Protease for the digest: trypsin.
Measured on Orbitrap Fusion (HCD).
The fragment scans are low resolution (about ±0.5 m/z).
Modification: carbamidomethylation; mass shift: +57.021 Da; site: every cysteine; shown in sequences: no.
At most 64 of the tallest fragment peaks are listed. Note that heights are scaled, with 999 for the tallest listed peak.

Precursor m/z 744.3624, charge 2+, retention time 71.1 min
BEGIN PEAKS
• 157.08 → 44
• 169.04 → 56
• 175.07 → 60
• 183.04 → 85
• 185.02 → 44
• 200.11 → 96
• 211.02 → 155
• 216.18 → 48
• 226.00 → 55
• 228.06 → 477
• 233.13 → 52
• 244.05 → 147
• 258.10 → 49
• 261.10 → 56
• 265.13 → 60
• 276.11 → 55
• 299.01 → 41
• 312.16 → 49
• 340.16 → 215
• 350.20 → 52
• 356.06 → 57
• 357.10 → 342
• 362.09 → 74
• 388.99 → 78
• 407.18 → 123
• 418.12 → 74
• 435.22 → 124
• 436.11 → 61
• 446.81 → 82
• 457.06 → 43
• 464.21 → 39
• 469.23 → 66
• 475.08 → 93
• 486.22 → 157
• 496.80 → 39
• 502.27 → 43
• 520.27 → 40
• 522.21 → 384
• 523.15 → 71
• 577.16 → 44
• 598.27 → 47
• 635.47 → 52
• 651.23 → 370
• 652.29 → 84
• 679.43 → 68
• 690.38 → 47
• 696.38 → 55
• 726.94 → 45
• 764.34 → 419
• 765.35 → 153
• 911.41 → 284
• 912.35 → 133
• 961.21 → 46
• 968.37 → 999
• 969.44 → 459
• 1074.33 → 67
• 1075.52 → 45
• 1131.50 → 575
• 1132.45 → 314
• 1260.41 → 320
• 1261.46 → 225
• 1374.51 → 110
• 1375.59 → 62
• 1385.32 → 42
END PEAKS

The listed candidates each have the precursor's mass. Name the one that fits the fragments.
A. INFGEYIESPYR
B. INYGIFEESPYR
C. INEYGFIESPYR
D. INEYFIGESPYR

Answer: C

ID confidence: very high
Peak labels: 175.07 (y1+); 435.22 (y3+); 522.21 (y4+); 651.23 (y5+); 764.34 (y6+); 911.41 (y7+); 968.37 (y8+); 1131.50 (y9+); 1260.41 (y10+); 1374.51 (y11+); 228.06 (b2+); 357.10 (b3+); 520.27 (b4+); 577.16 (b5+); 157.08 (y1-H2O+); 418.12 (y3-NH3+); 211.02 (b2-NH3+); 340.16 (b3-NH3+); 502.27 (b4-H2O+); 200.11 (a2+); 523.15 (y4+ M+1); 652.29 (y5+ M+1); 765.35 (y6+ M+1); 912.35 (y7+ M+1); 969.44 (y8+ M+1); 1132.45 (y9+ M+1); 1261.46 (y10+ M+1); 1375.59 (y11+ M+1)